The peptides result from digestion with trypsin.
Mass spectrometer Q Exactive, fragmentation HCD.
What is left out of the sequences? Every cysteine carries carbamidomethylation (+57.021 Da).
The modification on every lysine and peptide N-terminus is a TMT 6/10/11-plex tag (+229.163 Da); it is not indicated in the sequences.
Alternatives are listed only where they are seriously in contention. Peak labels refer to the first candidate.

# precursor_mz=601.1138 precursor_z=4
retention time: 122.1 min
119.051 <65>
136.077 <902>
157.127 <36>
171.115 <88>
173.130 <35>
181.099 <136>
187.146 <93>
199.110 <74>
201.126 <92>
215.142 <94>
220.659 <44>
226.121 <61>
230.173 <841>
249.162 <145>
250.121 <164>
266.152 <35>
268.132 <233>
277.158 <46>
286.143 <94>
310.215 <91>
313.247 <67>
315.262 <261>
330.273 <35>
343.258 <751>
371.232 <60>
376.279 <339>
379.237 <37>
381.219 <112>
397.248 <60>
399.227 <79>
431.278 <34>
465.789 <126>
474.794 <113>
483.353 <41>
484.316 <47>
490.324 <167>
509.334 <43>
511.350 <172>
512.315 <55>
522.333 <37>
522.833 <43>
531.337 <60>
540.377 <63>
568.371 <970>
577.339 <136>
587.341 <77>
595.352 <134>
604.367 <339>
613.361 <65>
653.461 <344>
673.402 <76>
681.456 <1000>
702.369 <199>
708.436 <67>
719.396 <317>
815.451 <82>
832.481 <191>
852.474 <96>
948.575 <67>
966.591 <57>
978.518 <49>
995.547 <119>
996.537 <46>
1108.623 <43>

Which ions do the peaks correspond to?
Y immonium 136.077 | int GL 171.115 | int SL-CO 173.130 | int PT-H2O 181.099 | int LT-CO 187.146 | int PT 199.110 | int SL 201.126 | int LT 215.142 | int PAG 226.121 | whole tag 230.173 | int LY-CO 249.162 | int PTS-H2O 268.132 | int LY 277.158 | int PTS 286.143 | a1 315.262 | b1 343.258 | y1 376.279 | int LPTS 399.227 | a3 483.353 | y2 490.324 | b3 511.350 | int PTSLL 512.315 | a4 540.377 | b4 568.371 | y3-NH3 587.341 | y3 604.367 | int PTSLLT 613.361 | a5 653.461 | b5 681.456 | y4-NH3 702.369 | y4 719.396 | y5-NH3 815.451 | y5 832.481 | b8-H2O 948.575 | b8 966.591 | y6-NH3 978.518 | y6 995.547 | y7 1108.623

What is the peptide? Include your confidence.
LPAGLPTSLLTLYLDNNK (99%)